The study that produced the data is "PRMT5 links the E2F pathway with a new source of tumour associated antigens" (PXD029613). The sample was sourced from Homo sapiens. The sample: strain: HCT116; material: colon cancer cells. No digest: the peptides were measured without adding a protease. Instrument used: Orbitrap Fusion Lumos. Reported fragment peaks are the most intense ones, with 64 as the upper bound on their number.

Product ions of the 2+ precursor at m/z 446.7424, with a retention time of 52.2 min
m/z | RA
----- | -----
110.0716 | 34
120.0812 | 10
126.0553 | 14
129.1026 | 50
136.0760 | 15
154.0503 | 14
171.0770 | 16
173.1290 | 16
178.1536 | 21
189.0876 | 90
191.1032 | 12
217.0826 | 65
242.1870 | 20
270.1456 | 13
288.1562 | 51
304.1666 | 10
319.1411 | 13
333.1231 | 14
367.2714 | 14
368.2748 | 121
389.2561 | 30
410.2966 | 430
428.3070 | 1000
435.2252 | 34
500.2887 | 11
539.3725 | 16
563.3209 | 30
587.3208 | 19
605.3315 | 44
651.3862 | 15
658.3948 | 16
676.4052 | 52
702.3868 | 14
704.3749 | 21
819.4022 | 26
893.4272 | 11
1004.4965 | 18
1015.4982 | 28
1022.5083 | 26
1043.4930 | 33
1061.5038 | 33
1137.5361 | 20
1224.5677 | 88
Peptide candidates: {"SEIKFPTA": "99%"}
Mods: none
Precursor error: +0.1 ppm
Matched intensity: 17%
Bonds covered: 5 of 7
Species: Homo sapiens
Neutral mass: 891.470 Da
Residues the ladder does not order: S1-E2, T7-A8
Peak labels: y2+ at 191.1032, y3+ at 288.1562, y4+ at 435.2252, y5+ at 563.3209, y6+ at 676.4052, b2+ at 217.0826, b5+ at 605.3315, b6+ at 702.3868, y3-H2O+ at 270.1456, y6-H2O+ at 658.3948, b5-H2O+ at 587.3208, a2+ at 189.0876, immonium F at 120.0812